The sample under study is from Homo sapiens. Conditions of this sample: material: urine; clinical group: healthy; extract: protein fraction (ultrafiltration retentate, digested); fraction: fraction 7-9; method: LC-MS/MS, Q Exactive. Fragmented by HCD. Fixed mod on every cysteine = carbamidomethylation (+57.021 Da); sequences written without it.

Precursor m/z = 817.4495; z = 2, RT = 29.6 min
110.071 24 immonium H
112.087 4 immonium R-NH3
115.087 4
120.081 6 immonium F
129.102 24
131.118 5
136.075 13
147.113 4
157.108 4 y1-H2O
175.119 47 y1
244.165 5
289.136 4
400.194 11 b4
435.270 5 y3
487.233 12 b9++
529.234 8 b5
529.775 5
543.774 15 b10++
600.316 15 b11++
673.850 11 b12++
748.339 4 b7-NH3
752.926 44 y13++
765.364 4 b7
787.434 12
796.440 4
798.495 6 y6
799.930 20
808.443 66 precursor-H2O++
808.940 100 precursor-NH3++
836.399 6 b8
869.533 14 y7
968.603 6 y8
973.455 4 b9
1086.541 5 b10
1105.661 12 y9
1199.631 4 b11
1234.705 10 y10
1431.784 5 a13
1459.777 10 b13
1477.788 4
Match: EGGREHVAHLLFLR
Confidence in the match: 99%
Elemental formula: C73H116N24O19
Neutral mass: 1632.884 Da